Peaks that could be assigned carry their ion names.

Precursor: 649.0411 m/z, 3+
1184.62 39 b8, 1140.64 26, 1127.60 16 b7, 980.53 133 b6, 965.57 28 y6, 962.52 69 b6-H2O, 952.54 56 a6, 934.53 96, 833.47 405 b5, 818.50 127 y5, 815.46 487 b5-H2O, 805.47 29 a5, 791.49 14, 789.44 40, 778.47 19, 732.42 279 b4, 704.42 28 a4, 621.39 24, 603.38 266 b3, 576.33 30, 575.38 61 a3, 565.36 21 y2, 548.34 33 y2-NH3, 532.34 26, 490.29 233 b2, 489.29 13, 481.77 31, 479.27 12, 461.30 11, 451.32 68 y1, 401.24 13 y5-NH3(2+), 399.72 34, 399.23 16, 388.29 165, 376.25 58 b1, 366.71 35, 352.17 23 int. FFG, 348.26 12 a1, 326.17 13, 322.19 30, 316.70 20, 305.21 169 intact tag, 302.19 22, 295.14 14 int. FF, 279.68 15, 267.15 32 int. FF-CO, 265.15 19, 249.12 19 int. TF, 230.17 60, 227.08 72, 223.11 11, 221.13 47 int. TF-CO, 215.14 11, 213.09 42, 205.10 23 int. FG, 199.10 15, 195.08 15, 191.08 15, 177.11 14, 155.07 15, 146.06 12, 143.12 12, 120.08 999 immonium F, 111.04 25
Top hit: [TMTpro]-ANLETFFGLT[Dehydrated]NK[TMTpro]
Certainty: 90%
Molecular formula: C78[13C]14H143N17[15N]4O24
Calculated monoisotopic mass: 1944.0966 Da
Share of listed intensity explained: 79%
Bonds covered: 10 of 11
Precursor neutral mass: 1944.101 Da
Residues whose order the peaks leave open: L9-T10

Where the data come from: Digestion was done with trypsin. Note that the instrument was Orbitrap Exploris 480. These are deconvoluted peaks, so an ion of higher charge, the precursor included, can appear at its 1+ m/z.